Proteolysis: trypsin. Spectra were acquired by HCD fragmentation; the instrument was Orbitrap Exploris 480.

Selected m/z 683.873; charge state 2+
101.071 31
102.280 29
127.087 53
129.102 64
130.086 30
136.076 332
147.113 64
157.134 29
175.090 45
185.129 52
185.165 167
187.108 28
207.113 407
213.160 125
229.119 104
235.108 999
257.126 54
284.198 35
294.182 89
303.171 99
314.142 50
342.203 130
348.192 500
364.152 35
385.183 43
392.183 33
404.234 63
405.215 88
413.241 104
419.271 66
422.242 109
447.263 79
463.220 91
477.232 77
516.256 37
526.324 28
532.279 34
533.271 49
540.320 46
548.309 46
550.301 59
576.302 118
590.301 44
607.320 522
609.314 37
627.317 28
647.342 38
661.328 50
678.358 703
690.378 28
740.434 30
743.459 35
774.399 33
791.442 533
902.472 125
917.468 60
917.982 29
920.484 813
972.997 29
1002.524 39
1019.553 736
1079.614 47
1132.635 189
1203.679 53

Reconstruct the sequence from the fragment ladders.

Precursor: m/z 683.873; charge: 2+; neutral mass: 1365.731 Da.

From the C-terminus, the y series, with water plus one proton (19.018) as its origin:
y1 147.113: +128.095 = K
y2 294.182: +147.069 = F
y3 422.242: +128.060 = Q
y4 550.301: +128.059 = Q
y5 607.320: +57.019 = G
y6 678.358: +71.038 = A
y7 791.442: +113.084 = L/I
y8 920.484: +129.042 = E
y9 1019.553: +99.069 = V
y10 1132.635: +113.082 = L/I
y11 1203.679: +71.044 = A
Subtract the last y ion from the whole peptide (MH+): 163.06 = Y

b ladder, read from the N-terminal end, beginning with a proton (1.007):
b2 235.108: +234.101 = a gap (could be A + Y, or F + S, or H + P, in either order)
b3 348.192: +113.084 = L/I
b4 447.263: +99.071 = V
b5 576.302: +129.039 = E

The peptide that matches is YAIVEIAGQQFK, with a calculated mass of 1365.729 Da. The ladders do not distinguish L from I.

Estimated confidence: 0.99
Marked peaks:
mz,ion
235.108,b2
920.484,y8
1019.553,y9
678.358,y6
791.442,y7
607.320,y5
348.192,b3
207.113,a2
136.076,immonium Y
1132.635,y10
185.165,internal-IV-28
342.203,internal-IVE
213.160,internal-IV
902.472,y8-18
576.302,b5
422.242,y3
413.241,internal-AIVE
229.119,internal-VE
294.182,y2
405.215,y3-17
447.263,b4
147.113,y1
129.102,y1-18
550.301,y4
257.126,internal-QQ
1203.679,y11
185.129,internal-AI
661.328,y6-17
533.271,y4-17
548.309,a5
385.183,internal-AGQQ
1002.524,y9-17
284.198,internal-AIV
101.071,immonium Q
130.086,y1-17
157.134,internal-AI-28